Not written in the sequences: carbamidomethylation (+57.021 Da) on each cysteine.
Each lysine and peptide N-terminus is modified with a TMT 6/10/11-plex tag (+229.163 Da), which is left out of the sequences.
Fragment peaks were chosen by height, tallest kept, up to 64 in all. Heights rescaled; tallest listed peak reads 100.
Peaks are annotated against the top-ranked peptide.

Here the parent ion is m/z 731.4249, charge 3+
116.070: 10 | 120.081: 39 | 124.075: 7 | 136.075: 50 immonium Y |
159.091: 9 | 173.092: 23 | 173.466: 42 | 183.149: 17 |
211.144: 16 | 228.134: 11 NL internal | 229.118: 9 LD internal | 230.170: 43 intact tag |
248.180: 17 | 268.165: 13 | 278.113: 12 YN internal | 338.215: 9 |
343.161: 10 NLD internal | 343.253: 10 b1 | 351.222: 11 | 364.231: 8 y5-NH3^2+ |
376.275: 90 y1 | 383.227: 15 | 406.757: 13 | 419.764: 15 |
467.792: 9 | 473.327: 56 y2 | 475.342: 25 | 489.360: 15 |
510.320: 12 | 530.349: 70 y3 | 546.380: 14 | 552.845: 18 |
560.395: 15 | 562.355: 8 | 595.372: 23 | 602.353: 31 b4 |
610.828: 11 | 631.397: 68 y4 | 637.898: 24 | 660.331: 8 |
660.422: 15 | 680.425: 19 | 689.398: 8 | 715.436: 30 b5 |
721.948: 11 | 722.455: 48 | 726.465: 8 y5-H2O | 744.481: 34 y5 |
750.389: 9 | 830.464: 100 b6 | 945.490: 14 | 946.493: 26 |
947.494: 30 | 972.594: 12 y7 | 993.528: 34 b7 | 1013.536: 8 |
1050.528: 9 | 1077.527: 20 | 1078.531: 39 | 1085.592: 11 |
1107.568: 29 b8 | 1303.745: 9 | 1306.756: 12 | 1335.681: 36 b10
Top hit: LAGMLDYNLDILTGPK
Est. probability: 0.90
Mods: only the fixed ones
Chemical formula: C94[13C]8H168N20[15N]2O28S
Calculated monoisotopic mass: 2191.2328 Da
Share of listed intensity explained: 51%
Observed mass: 2191.253 Da

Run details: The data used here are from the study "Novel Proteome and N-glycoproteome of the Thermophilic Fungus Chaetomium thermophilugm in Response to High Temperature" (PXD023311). Material from Thermochaetoides thermophila was analysed. Mycelium ground in liquid nitrogen, phenol extraction, trypsin digestion, TMT-10plex labelling, high-pH reversed-phase fractionation; HILIC glycopeptide enrichment with PNGase F deglycosylation; nanoLC-MS/MS data-dependent acquisition on Orbitrap. Recorded for this sample: strain: CGMCC 3.17990; material: mycelium; medium: CCM medium; time: 3 days growth; temperature: 30, 50 and 55 °C mixed in one TMT set; fraction: 16. Proteins were proteolysed with trypsin. Setup: Q Exactive Plus, HCD.